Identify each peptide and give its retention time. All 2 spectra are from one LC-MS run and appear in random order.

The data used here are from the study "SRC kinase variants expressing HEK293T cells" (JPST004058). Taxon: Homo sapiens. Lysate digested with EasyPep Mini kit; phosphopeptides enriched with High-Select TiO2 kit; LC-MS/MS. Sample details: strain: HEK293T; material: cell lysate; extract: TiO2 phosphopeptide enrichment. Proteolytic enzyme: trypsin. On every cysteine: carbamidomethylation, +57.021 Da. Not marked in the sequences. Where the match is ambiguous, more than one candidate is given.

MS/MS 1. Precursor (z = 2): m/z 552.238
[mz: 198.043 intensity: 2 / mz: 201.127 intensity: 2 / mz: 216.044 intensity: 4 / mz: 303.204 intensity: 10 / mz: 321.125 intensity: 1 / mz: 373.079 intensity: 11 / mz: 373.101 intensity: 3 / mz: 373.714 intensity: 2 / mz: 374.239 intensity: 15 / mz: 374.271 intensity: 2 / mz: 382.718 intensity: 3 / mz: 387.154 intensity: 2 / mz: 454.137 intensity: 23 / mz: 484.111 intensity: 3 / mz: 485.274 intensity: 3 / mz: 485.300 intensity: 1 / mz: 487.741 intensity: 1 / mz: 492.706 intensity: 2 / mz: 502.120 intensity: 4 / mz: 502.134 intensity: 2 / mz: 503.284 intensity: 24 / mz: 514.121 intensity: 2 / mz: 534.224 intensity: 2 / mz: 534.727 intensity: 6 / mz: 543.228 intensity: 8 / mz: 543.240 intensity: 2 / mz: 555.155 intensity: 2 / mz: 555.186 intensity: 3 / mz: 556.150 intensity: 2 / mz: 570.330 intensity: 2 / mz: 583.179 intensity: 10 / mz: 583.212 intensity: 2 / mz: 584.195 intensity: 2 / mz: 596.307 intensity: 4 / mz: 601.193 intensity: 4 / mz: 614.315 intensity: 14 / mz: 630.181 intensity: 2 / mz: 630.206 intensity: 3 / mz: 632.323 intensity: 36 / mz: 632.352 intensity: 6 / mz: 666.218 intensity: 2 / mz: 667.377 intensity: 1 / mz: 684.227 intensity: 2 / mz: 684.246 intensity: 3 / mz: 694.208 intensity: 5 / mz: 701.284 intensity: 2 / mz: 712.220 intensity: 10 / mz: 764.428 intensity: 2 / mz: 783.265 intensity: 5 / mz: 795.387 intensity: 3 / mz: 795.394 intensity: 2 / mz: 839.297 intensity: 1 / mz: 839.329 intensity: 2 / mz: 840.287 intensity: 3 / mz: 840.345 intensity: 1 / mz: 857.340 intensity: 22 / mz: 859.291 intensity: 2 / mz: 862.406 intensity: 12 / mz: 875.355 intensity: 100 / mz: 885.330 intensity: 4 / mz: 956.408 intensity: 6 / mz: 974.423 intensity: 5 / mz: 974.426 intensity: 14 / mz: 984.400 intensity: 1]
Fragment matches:
ion	m/z
y3 +GVK	303.204
y4 +A	374.239
y5 +E	503.284
y6 +E	632.323
y7 +Y[Phospho]	875.355
y8 +V	974.423
b4	601.193
y5-H2O	485.274
y6-H2O	614.315
y7-H2O	857.340
y8-H2O	956.408
b3-H2O	454.137
b4-H2O	583.179
b5-H2O	712.220
b6-H2O	783.265
b7-H2O	840.287
a2	201.127
prec-H2O(2+)	543.228
int. Y[Phospho]E	373.079
int. EEAG	387.154
int. Y[Phospho]EE-H2O	484.111
int. Y[Phospho]EE	502.120
Y(ph) immonium	216.044
Putative peptide: EVY[Phospho]EEAGVK
Estimated probability: 99%
Not ruled out: none
Elution time: 16.1 minutes

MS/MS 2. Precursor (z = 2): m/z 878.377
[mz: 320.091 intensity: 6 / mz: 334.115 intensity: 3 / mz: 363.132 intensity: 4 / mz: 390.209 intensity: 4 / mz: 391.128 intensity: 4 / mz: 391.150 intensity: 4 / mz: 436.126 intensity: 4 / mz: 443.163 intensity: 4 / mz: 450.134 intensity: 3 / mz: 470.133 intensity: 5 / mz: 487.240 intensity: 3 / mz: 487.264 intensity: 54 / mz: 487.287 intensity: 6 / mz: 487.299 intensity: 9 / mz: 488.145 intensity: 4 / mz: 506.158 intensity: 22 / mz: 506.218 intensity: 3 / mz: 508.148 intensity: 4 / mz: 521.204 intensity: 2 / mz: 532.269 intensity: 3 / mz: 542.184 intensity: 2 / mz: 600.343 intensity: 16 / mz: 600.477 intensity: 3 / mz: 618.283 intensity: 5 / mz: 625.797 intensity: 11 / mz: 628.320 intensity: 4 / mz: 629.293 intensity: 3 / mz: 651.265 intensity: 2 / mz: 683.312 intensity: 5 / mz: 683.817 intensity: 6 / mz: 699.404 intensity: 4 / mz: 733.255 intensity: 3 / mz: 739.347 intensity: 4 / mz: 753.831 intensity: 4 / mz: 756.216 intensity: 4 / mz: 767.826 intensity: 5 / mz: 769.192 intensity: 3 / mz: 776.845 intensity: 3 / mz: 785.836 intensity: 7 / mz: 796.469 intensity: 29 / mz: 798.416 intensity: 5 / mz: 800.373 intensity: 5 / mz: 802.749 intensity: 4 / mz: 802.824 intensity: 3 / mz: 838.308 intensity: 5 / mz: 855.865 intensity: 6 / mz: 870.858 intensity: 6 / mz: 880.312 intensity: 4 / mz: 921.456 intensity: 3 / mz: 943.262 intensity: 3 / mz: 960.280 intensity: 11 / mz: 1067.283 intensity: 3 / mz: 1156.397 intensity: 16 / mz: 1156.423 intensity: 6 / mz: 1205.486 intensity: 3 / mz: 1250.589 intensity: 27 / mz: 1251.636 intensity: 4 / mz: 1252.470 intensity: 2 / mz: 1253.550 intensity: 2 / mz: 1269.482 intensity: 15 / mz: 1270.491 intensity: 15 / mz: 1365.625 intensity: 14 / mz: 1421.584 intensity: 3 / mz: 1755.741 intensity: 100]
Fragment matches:
ion	m/z
y3 +TNR	390.209
y4 +P	487.264
y5 +L	600.343
y6 +V	699.404
y7 +P	796.469
y10 +PY[Phospho]N	1250.589
y10(2+)	625.797
y11 +D	1365.625
y11(2+)	683.312
b3 +GM[Oxidation]D	320.091
b4 +A	391.128
b5 +D	506.158
b8 +PY[Phospho]N	960.280
b10 +PV	1156.397
b11 +L	1269.482
y13-NH3(2+)	767.826
b5-H2O	488.145
b8-NH3	943.262
b11-CH4SO	1205.486
b11-NH3	1252.470
a4	363.132
prec	1755.741
y11(2+) iso1	683.817
b11 iso1	1270.491
Putative peptide: GM[Oxidation]DADPY[Phospho]NPVLPTNR
Estimated probability: 99%
Not ruled out: none
Elution time: 28.0 minutes